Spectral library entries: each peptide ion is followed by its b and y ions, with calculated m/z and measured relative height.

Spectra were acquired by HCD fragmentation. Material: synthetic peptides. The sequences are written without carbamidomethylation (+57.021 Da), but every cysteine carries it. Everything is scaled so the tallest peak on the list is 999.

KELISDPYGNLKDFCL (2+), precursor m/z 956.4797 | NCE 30
258.1448 200 b2+
292.1326 390 y2+
371.2289 340 b3+
439.2010 80 y3+
484.3130 340 b4+
554.2279 10 y4+
571.3450 130 b5+
613.7974 30 y10++
679.8694 20 b12++
682.3229 300 y5+
686.3719 999 b6+
737.3828 270 b13++
783.4247 20 b7+
795.4069 100 y6+
810.9171 190 b14++
890.9324 150 b15++
909.4499 60 y7+
946.4880 110 b8+
966.4713 160 y8+
1003.5095 50 b9+
1117.5524 100 b10+
1129.5347 50 y9+
1226.5874 739 y10+
1230.6365 120 b11+
1341.6144 70 y11+
1358.7314 60 b12+
1428.6464 150 y12+
1473.7584 40 b13+
1541.7305 20 y13+

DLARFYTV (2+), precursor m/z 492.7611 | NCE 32
118.0863 645 y1+
219.1339 400 y2+
229.1183 261 b2+
456.2565 246 b4+
603.3250 261 b5+
685.3668 108 y5+
756.4039 999 y6+
766.3882 692 b6+
867.4359 415 b7+

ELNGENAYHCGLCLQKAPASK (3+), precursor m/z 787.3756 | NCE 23
234.1448 100 y2+
243.1339 400 b2+
357.1768 100 b3+
402.2347 400 y4+
473.2718 200 y5+
501.7737 100 y9++
601.3668 200 y6+
666.8417 200 y12++
729.4254 100 y7+
735.3712 400 y13++
816.9029 400 y14++
852.4214 300 y15++
909.4429 699 y16++
973.9642 200 y17++
1002.4749 699 y18++
1059.4963 999 y19++

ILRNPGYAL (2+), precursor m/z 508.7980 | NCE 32
132.1019 669 y1+
203.1390 549 y2+
227.1754 90 b2+
297.6897 20 b5++
326.2005 210 b6++
366.2024 20 y3+
383.2765 100 b3+
407.7321 120 b7++
443.2507 150 b8++
497.3195 230 b4+
520.2766 60 y5+
594.3722 20 b5+
651.3937 799 b6+
790.4206 260 y7+
814.4570 999 b7+
885.4941 430 b8+
903.5047 150 y8+

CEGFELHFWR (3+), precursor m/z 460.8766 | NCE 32
175.1190 230 y1+
290.0805 120 b2+
323.1664 629 y4++
347.1020 80 b3+
361.1983 330 y2+
379.7085 240 y5++
444.2298 140 y6++
494.1704 20 b4+
508.2667 999 y3+
517.7640 130 y7++
546.2747 360 y8++
610.7960 60 y9++
623.2130 30 b5+
645.3256 879 y4+
758.4097 340 y5+
887.4523 250 y6+
1034.5206 20 y7+
1091.5421 10 y8+

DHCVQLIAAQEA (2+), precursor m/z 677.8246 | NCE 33
219.0975 80 y2+
253.0931 250 b2+
347.1561 110 y3+
377.1711 220 b6++
413.1238 320 b3+
433.7131 270 b7++
469.2317 220 b8++
489.2303 60 y5+
504.7502 40 b9++
512.1922 260 b4+
602.3144 30 y6+
633.3008 40 b11++
640.2508 649 b5+
753.3348 999 b6+
866.4189 380 b7+
937.4560 300 b8+
1008.4931 120 b9+

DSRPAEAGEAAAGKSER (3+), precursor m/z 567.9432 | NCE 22
175.1190 200 y1+
260.1479 67 y4++
288.6586 133 y5++
324.1772 200 y6++
359.1674 133 b3+
359.6957 400 y7++
391.1936 200 y3+
395.2143 799 y8++
457.2041 400 b9++
488.2463 133 y10++
492.7227 799 b10++
523.7649 400 y11++
528.2413 866 b11++
563.7598 400 b12++
576.3100 999 y5+
647.3471 666 y6+
656.2998 200 b6+
672.3311 333 y14++
718.3842 333 y7+
727.3369 133 b7+
764.3553 333 b16++
784.3584 133 b8+
789.4213 200 y8+
913.4010 466 b9+
984.4381 200 b10+

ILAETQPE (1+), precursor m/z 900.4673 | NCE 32
148.0604 120 y1+
227.1754 559 b2+
245.1132 999 y2+
298.2125 450 b3+
373.1718 160 y3+
427.2551 380 b4+
528.3028 190 b5+
656.3614 160 b6+

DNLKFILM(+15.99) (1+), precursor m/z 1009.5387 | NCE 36
166.0532 100 y1+
230.0771 999 b2+
279.1373 220 y2+
343.1612 480 b3+
392.2214 30 y3+
471.2562 210 b4+
539.2898 60 y4+
618.3246 849 b5+
667.3848 80 y5+
731.4086 320 b6+
780.4688 20 y6+
844.4927 70 b7+

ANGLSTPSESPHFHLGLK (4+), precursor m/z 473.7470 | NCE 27
147.1128 40 y1+
186.0873 120 b2+
243.1088 90 b3+
260.1969 10 y2+
317.2183 40 y3+
356.1928 30 b4+
357.7185 20 y6++
426.2480 70 y7++
430.3024 30 y4+
443.2249 30 b5+
450.2385 999 y12+++
474.7743 130 y8++
483.9210 30 y13+++
518.2903 110 y9++
544.2725 20 b6+
567.3613 40 y5+
582.8116 110 y10++
626.3276 360 y11++
674.8541 879 y12++
714.4297 60 y6+
725.3779 40 y13++
768.8939 80 y14++
851.4886 20 y7+
948.5414 50 y8+
1035.5735 20 y9+

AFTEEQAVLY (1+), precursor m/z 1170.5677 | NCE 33
219.1128 160 b2+
295.1652 50 y2+
320.1605 200 b3+
449.2031 200 b4+
578.2457 280 b5+
706.3043 430 b6+
777.3414 999 b7+
876.4098 230 b8+
989.4938 40 b9+

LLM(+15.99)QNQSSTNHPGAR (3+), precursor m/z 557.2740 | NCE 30
175.1190 70 y1+
200.6188 30 y4++
227.1754 360 b2+
269.1483 70 y5++
303.1775 50 y3+
326.1697 10 y6++
374.2108 140 b3+
376.6935 70 y7++
400.2303 929 y4+
420.2096 100 y8++
463.7256 300 y9++
527.7549 170 y10++
537.2892 180 y5+
584.7763 519 y11++
616.3123 20 b5+
648.8056 480 y12++
651.3322 120 y6+
722.3233 999 y13++
752.3798 120 y7+
778.8654 120 y14++
839.4119 160 y8+
926.4438 250 y9+
1054.5024 80 y10+
1168.5454 80 y11+